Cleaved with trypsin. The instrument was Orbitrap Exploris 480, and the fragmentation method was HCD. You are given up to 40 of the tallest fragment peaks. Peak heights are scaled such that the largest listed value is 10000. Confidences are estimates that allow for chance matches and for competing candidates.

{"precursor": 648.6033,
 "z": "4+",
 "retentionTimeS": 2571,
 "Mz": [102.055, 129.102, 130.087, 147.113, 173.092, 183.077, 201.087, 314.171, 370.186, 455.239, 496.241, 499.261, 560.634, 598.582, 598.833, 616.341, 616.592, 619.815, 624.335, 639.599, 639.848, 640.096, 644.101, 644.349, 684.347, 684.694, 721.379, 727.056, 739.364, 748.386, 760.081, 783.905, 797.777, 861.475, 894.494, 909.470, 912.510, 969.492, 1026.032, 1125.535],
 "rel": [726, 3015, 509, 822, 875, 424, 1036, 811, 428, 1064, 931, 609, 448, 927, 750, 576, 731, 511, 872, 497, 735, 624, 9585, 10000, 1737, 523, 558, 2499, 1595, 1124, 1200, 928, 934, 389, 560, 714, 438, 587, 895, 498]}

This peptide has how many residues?
The peptide has 23 residues.

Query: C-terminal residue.
The residue is lysine (K).

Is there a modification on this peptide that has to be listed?
No modifications to list.

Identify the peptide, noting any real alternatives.
EALVKLEELAKELSEGIDKGYEK
Estimated probability: 99%

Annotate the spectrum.
| m/z | ion |
|---|---|
| 147.113 | y1 |
| 496.241 | y4 |
| 624.335 | y5 |
| 739.364 | y6 |
| 370.186 | y6++ |
| 909.470 | y8 |
| 455.239 | y8++ |
| 1125.535 | y10 |
| 619.815 | y11++ |
| 748.386 | y13++ |
| 499.261 | y13+++ |
| 783.905 | y14++ |
| 560.634 | y15+++ |
| 969.492 | y17++ |
| 1026.032 | y18++ |
| 727.056 | y19+++ |
| 760.081 | y20+++ |
| 797.777 | y21+++ |
| 598.582 | y21++++ |
| 616.341 | y22++++ |
| 201.087 | b2 |
| 314.171 | b3 |
| 912.510 | b8 |
| 129.102 | y1-H2O |
| 130.087 | y1-NH3 |
| 183.077 | b2-H2O |
| 894.494 | b8-H2O |
| 861.475 | b16-H2O++ |
| 102.055 | a1 |
| 173.092 | a2 |
| 644.101 | p-H2O++++ |
| 644.349 | p-NH3++++ |
| 598.833 | y21++++ isotope |
| 616.592 | y22++++ isotope |